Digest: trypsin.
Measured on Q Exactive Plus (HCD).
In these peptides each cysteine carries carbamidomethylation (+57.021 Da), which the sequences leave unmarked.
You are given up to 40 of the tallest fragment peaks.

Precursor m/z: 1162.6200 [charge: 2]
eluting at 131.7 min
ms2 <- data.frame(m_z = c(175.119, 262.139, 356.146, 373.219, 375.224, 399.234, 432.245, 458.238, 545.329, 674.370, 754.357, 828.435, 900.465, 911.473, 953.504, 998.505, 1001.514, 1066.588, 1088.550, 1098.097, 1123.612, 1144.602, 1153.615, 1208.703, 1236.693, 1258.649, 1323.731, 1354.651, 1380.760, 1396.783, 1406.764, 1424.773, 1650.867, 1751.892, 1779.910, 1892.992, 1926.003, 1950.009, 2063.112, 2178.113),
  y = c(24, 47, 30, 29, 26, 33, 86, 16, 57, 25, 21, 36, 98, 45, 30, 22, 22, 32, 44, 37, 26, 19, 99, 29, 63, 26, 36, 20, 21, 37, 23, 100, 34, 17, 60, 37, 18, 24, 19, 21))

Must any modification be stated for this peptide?
No, nothing to report.

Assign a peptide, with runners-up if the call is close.
ELRPTLNELGISTPEELGLDK
Assignment confidence: near certain, 99%

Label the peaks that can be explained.
1424.773 is b13; 1153.615 is precursor-H2O++; 900.465 is y8; 432.245 is y4; 1236.693 is b11; 1779.910 is b16; 545.329 is y5; 262.139 is y2; 1088.550 is y10; 1396.783 is a13; 1892.992 is b17; 1098.097 is y20++; 1323.731 is b12; 1650.867 is b15; 399.234 is b3; 1066.588 is b9; 356.146 is int. PEE; 953.504 is b8; 1208.703 is a11; 375.224 is y3; 1258.649 is y12; 1123.612 is b10; 674.370 is y6; 1950.009 is b18; 1406.764 is b13-H2O; 1001.514 is y9; 2178.113 is b20; 2063.112 is b19; 1926.003 is y18

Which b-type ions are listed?
b3, b8, b9, b10, b11, b12, b13, b15, b16, b17, b18, b19 and b20.

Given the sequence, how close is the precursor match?
Calculated m/z: 1162.6208; error: -0.7 ppm.

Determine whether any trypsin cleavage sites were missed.
Count: 0.